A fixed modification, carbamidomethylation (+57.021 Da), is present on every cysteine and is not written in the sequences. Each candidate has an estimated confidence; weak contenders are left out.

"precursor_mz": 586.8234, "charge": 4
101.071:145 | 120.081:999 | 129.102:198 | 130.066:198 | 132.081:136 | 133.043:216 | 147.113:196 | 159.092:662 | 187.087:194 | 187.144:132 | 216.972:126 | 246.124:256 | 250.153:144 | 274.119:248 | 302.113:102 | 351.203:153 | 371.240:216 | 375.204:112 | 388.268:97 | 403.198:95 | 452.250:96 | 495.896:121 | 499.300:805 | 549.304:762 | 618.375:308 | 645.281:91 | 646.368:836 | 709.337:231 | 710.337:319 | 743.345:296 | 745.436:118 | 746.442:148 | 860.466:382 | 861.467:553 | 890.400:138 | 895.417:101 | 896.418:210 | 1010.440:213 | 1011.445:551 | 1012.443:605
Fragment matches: 101.071 [immonium Q], 120.081 [immonium F], 129.102 [y1-18], 147.113 [y1]
Proposed sequence: LKQTEITSATQNQLLFHMLK (low)

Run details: The sample derives from Homo sapiens. Sample conditions: material: brain tissue; clinical group: idiopathic Parkinson's disease. Protease: trypsin. For these measurements the instrument was Q Exactive HF and fragmentation was done by HCD.